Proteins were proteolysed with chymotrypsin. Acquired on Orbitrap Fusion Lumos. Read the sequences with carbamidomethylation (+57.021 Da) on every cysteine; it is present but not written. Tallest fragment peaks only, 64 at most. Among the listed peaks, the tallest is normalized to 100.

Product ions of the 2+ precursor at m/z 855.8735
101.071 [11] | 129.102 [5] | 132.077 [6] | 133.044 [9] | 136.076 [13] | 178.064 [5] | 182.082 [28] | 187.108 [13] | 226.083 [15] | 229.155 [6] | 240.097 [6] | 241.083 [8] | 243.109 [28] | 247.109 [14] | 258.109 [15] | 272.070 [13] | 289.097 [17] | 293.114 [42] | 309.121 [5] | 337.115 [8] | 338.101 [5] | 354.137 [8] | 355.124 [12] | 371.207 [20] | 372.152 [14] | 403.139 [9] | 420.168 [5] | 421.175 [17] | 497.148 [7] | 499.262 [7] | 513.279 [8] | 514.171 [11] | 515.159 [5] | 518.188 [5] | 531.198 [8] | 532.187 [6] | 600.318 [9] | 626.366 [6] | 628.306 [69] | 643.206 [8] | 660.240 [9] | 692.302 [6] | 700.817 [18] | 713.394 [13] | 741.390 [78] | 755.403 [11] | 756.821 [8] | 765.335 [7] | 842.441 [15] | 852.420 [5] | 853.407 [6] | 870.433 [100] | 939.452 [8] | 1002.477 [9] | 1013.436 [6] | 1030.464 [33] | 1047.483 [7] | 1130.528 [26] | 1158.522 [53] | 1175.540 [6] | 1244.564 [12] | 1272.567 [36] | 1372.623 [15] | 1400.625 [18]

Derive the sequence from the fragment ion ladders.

In neutral form, the 2+ precursor at m/z 855.8735 has a mass of 1709.732 Da.

b ladder (N-terminus first), start = proton (1.007):
b 371.207: +370.200 = a gap, left open
b 499.262: +128.055 = Q
b 628.306: +129.044 = E
b 741.390: +113.084 = L/I
b 870.433: +129.043 = E
b 1030.464: +160.031 = C(+57.02)
b 1158.522: +128.058 = Q
b 1272.567: +114.045 = N
b 1400.625: +128.058 = Q
Difference between MH+ less water and the last b ion: 292.10 = possibly E + Y

These steps get as far as [370.200 Da]QELECQNQ[292.10 Da], leaving the gaps open. L stands for leucine or isoleucine, which have the same mass.

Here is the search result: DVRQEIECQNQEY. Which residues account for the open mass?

The gap of 370.200 is DVR, calculated 370.196.
The gap of 292.10 is EY, calculated 292.106.
The peptide's calculated mass is 1709.732 Da.

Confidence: confident
Peak annotations: {"101.071": "Imm-Q", "133.044": "Imm-C(cam)", "136.076": "Imm-Y", "182.082": "y1", "187.108": "a2", "240.097": "int. QE-H2O", "243.109": "int. QN", "258.109": "int. QE", "289.097": "int. CQ", "293.114": "y2-H2O", "371.207": "b3", "372.152": "int. NQE", "403.139": "int. CQN", "421.175": "y3-H2O", "499.262": "b4", "513.279": "int. VRQE", "531.198": "int. CQNQ", "628.306": "b5", "692.302": "b11-NH3++", "700.817": "b11++", "713.394": "a6", "741.390": "b6", "756.821": "b12-NH3++", "765.335": "b12++", "842.441": "a7", "852.420": "b7-H2O", "853.407": "b7-NH3", "870.433": "b7", "1013.436": "b8-NH3", "1030.464": "b8", "1130.528": "a9", "1158.522": "b9", "1244.564": "a10", "1272.567": "b10", "1372.623": "a11", "1400.625": "b11"}